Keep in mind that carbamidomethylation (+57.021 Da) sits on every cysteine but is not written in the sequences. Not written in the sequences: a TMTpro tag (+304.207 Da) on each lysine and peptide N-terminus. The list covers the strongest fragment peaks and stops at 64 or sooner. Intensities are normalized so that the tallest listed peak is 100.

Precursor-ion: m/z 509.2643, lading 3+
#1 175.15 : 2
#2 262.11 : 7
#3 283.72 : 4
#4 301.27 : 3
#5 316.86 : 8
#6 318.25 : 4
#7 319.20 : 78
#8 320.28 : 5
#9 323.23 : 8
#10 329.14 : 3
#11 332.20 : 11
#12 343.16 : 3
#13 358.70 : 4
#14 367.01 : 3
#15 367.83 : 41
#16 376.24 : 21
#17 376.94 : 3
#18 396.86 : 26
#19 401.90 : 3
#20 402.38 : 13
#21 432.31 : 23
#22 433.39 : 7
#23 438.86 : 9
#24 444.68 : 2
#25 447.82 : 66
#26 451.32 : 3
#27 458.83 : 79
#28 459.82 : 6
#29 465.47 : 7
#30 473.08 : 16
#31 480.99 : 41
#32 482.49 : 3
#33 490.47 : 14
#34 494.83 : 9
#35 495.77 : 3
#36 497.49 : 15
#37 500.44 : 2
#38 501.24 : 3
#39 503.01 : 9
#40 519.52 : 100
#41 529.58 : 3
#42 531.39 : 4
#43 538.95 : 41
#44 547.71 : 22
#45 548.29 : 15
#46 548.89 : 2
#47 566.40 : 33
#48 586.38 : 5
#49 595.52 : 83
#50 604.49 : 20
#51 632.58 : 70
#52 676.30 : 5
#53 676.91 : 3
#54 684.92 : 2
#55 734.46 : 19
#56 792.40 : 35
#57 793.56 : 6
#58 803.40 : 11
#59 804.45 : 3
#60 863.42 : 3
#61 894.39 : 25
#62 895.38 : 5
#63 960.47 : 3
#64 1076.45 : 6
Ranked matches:
#1 CTPACISLGSR (secure)
PTMs: only the fixed ones
Elemental formula: C56[13C]7H109N17[15N]2O20S2
Theoretical neutral mass: 1524.7713 Da
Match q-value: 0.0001
Measured neutral mass: 1524.771 Da
Ion assignments: 175.15: y1, 262.11: y2, 301.27: y3-18, 316.86: y6(2+), 319.20: y3, 332.20: b3(2+), 367.83: b4(2+), 396.86: y7(2+), 432.31: y4 or y8(2+), 438.86: b5-18(2+), 447.82: b5(2+), 465.47: b1, 480.99: y9(2+), 519.52: y5, 531.39: y10(2+), 538.95: b7-18(2+), 547.71: b7(2+), 566.40: b2, 595.52: b8-18(2+), 604.49: b8(2+), 632.58: y6 or b9(2+), 734.46: b4, 792.40: y7, 793.56: y7+i, 863.42: y8, 894.39: b5, 895.38: b5+i, 960.47: y9

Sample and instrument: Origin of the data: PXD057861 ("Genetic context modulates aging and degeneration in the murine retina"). The sample derives from Mus musculus. Digest: trypsin. Fragmentation by CID; spectra measured on Orbitrap Eclipse. Fragment tolerance: 0.5 m/z.